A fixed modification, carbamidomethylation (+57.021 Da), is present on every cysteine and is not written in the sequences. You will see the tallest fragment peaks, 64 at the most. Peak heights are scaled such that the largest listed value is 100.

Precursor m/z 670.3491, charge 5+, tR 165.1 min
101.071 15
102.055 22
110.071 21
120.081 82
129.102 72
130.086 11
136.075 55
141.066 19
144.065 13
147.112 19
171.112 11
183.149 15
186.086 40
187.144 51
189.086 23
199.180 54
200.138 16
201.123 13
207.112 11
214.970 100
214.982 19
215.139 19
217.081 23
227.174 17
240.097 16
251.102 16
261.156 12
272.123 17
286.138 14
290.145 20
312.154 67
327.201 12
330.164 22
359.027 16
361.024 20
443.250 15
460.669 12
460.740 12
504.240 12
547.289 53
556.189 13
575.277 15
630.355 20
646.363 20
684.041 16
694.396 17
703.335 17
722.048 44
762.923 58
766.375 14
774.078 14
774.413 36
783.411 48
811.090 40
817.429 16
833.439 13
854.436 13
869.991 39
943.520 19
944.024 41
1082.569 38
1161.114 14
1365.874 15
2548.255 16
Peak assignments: 120.08 [imm. F], 129.10 [y1-H2O], 312.15 [b3-H2O], 762.92 [y14++], 136.08 [imm. Y], 199.18 [internal LI-CO], 547.29 [y5], 187.14 [internal TL-CO], 783.41 [y7], 722.05 [y19+++], 944.02 [y17++ isotope], 186.09 [internal QG], 869.99 [y16++], 1082.57 [y19++], 774.41 [y21+++ isotope], 217.08 [b2], 189.09 [a2], 330.16 [b3], 102.06 [imm. E], 110.07 [imm. H], 646.36 [y6], 147.11 [y1], 943.52 [y17++], 215.14 [internal TL], 227.17 [internal LI], 272.12 [internal GVD], 694.40 [y13++], 200.14 [y2-H2O], 2548.26 [b23-NH3], 101.07 [imm. Q], 443.25 [b4], 774.08 [y21+++], 201.12 [y2-NH3], 460.74 [y8++], 171.11 [internal GL], 130.09 [y1-NH3]
First choice: DTLIEQAEQGVDYFTIHAGLLLHHVPMTAK (0.90)
Modified residues: none
Molecular formula: C151H235N39O45S
Precursor error: +2.1 ppm
Intensity explained: 68%
Backbone bonds with an ion: 14 of 29
Stretches of unproven order: D1-T2, E5-Q9, G10-V11, D12-Y13, T15-I16, A18-L22, P26-A29

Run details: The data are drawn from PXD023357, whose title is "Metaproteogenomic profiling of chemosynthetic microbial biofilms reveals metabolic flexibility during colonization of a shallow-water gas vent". Recorded for this sample: organism: microbial mat metagenome (Epsilon- and Gammaproteobacteria); material: filamentous microbial biofilm; setting: shallow-water marine gas vent, about 3 m depth; extract: total protein, Laemmli buffer and urea, in-gel trypsin digest; method: label-free nanoLC-MS/MS, C18, Q Exactive HF, data-dependent acquisition. Proteolysis: trypsin.